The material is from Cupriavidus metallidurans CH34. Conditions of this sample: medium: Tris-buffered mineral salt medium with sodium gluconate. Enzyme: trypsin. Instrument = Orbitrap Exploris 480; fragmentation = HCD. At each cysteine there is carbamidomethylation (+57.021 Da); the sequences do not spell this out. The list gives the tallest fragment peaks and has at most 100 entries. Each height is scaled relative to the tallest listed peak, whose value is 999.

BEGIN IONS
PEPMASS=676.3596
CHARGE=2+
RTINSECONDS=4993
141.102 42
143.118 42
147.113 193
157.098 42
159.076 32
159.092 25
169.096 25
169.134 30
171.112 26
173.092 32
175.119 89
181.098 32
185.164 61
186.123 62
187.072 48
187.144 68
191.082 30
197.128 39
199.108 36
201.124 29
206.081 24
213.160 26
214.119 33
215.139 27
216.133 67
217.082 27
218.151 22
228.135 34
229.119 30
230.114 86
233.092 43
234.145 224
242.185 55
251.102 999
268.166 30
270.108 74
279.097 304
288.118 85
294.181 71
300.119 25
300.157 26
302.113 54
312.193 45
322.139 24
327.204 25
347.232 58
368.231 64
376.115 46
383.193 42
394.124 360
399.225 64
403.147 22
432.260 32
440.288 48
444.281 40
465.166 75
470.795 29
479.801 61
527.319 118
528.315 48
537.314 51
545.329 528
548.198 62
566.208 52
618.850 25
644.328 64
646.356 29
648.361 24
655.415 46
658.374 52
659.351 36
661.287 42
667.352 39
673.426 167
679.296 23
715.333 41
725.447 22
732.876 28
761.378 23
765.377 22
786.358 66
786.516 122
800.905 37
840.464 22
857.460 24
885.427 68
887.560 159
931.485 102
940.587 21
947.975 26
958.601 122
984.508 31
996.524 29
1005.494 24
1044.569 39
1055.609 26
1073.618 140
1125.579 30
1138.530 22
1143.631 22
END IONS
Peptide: DYDATLKPTLSK
Posterior probability: 99%
Mods: none | Formula: C60H98N14O21 | Monoisotopic mass: 1350.7031 Da | Intensity explained: 72% | From protein: Small ribosomal subunit protein uS9 (rpsI, Q1LRC9) | Position in protein: 89-100 | Neutral mass: 1350.705 Da | Residues whose order the peaks leave open: P8-T9
Labelled peaks: 147.11 [y1]; 159.08 [int(DA-CO)]; 171.11 [int(PT-CO)]; 173.09 [int(AT)]; 181.10 [int(PT-H2O)]; 187.07 [int(DA)]; 187.14 [int(TL-CO)]; 197.13 [int(TL-H2O)]; 199.11 [int(PT)]; 201.12 [int(LS)]; 215.14 [int(TL)]; 216.13 [y2-H2O]; 234.15 [y2]; 242.19 [int(LK)]; 251.10 [a2]; 270.11 [int(DAT-H2O)]; 279.10 [b2]; 288.12 [int(DAT)]; 294.18 [int(PTL-H2O)]; 312.19 [int(PTL)]; 327.20 [int(KPT)]; 347.23 [y3]; 376.12 [b3-H2O]; 394.12 [b3]; 399.23 [int(PTLS)]; 440.29 [int(TLKP)]; 444.28 [y8^2]; 465.17 [b4]; 470.80 [y9-H2O^2]; 479.80 [y9^2]; 527.32 [y5-H2O]; 528.32 [y10-H2O^2]; 537.31 [y10^2]; 545.33 [y5]; 548.20 [b5-H2O]; 566.21 [b5]; 618.85 [y11^2]; 655.42 [y6-H2O]; 661.29 [b6-H2O]; 667.35 [prec-H2O^2]; 673.43 [y6]; 679.30 [b6]; 786.52 [y7]; 887.56 [y8]; 940.59 [y9-H2O]; 958.60 [y9]; 1005.49 [b9]; 1055.61 [y10-H2O]; 1073.62 [y10]